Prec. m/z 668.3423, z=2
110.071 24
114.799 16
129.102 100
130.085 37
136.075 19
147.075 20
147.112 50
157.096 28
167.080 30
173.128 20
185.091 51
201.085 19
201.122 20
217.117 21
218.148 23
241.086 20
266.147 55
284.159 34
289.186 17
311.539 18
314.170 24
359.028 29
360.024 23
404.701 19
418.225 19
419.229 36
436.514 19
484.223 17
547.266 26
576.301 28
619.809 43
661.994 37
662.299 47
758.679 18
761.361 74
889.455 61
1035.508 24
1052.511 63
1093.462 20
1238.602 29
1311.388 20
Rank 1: PSVYKVDEEAAK (0.99)
Monoisotopic mass: 1334.6718 Da | Share of listed intensity explained: 69% | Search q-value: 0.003 | Protein: Small ribosomal subunit protein bS16 (rpsP, A0ABX6J5R7) | Position in protein: 46-57 | Taxon: Blautia producta | Neutral mass: 1334.670 Da | Cleavage: one end was not made by the enzyme
Labelled peaks:
110.071 24 n/a
114.799 16 n/a
129.102 100 y1-H2O
130.085 37 y1-NH3
136.075 19 imm. Y
147.075 20 n/a
147.112 50 y1
157.096 28 a2
167.080 30 b2-H2O
173.128 20 n/a
185.091 51 b2
201.085 19 internal EA
201.122 20 y2-NH3
217.117 21 n/a
218.148 23 y2
241.086 20 n/a
266.147 55 b3-H2O
284.159 34 b3
289.186 17 y3
311.539 18 n/a
314.170 24 n/a
359.028 29 n/a
360.024 23 n/a
404.701 19 n/a
418.225 19 y4
419.229 36 n/a
436.514 19 n/a
484.223 17 n/a
547.266 26 y5
576.301 28 y10++
619.809 43 y11++
661.994 37 n/a
662.299 47 y6
758.679 18 n/a
761.361 74 y7
889.455 61 y8
1035.508 24 y9-NH3
1052.511 63 y9
1093.462 20 n/a
1238.602 29 y11
1311.388 20 n/a

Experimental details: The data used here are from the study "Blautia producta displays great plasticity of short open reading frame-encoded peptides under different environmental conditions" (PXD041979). Sample: Blautia producta ATCC 27340 = DSM 2950. Experimental condition: strain: DSM 2950; genome: CP039126; material: cells; time: exponential phase; medium: YCFA; extract: low-molecular-weight fraction, basic depletion (ACN/TEAB). The proteins had been digested by trypsin. The technique used to fragment the peptides was HCD.